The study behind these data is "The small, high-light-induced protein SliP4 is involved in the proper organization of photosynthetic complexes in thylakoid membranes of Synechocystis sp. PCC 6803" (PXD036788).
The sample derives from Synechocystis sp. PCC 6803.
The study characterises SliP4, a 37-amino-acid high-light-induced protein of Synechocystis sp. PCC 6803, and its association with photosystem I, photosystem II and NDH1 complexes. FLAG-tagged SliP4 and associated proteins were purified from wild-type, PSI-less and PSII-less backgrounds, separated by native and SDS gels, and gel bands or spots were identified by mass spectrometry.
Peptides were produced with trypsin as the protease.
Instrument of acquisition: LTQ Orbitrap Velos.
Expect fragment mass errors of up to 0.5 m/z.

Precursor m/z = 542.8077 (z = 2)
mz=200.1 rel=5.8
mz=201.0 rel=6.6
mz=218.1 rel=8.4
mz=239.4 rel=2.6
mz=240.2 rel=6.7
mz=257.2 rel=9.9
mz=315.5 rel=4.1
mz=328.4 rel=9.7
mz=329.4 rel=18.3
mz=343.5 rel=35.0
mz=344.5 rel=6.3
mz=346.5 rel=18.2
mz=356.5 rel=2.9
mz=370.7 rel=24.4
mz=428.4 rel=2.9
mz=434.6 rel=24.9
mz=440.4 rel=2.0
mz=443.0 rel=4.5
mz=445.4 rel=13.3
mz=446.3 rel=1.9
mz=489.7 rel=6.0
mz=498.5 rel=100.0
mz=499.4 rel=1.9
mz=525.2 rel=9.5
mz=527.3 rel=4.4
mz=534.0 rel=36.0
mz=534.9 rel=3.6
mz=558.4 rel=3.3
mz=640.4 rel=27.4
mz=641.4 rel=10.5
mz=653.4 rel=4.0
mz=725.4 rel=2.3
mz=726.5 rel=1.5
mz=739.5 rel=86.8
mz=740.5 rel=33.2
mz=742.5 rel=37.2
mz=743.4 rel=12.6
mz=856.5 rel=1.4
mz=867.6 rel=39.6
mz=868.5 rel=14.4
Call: RSVPSLVQQA
Estimated probability: 99%
PTMs: none; Calculated monoisotopic mass: 1083.6037 Da; Precursor mass error: -2.6 ppm; Intensity explained: 83%; Bonds covered: 7 of 9; Protein's organism: Synechocystis sp.; Measured neutral mass: 1083.601 Da; Order not shown by the fragments: R1-V3
What each peak is:
y2-H2O+ 200.1
y2-NH3+ 201.0
y2+ 218.1
y3-H2O+ 328.4
b3+ 343.5
y3+ 346.5
y4-NH3+ 428.4
b8++ 434.6
b4+ 440.4
y4+ 445.4
y4+ M+1 446.3
b9++ 498.5
b5+ 527.3
precursor-H2O++ 534.0
y5+ 558.4
b6+ 640.4
b6+ M+1 641.4
y7-NH3+ 725.4
b7+ 739.5
b7+ M+1 740.5
y7+ 742.5
y7+ M+1 743.4
b8+ 867.6
b8+ M+1 868.5